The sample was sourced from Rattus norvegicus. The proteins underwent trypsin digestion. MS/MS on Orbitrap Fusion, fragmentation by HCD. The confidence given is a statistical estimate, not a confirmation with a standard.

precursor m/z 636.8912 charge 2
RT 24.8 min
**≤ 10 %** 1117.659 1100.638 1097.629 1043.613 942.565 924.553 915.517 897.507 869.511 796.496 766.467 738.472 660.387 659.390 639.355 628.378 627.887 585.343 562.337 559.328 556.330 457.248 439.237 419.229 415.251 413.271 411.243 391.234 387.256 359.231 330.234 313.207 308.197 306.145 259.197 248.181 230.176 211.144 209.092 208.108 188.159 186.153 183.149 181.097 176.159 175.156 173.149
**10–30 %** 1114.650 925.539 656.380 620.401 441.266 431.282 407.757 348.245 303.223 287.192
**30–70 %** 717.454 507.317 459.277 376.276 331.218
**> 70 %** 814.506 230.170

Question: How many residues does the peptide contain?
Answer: Length: 7 residues.

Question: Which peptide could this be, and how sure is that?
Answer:
#1 (tmt)-TQPPLMK(tmt), 0.99

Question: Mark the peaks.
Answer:
814.506: y5
230.170: cleaved tag
717.454: y4
459.277: b2
331.218: b1
507.317: y2
376.276: y1
431.282: a2
303.223: a1
620.401: y3
441.266: b2-H2O
925.539: y6-NH3
407.757: y5++
308.197: int(PPL)
439.237: int(PPLM)
766.467: b5
183.149: int(PL-CO)
359.231: y4++
738.472: a5
556.330: b3
897.507: b6
211.144: int(PL)
942.565: y6
628.378: prec-NH3++
869.511: a6
627.887: prec-H2O++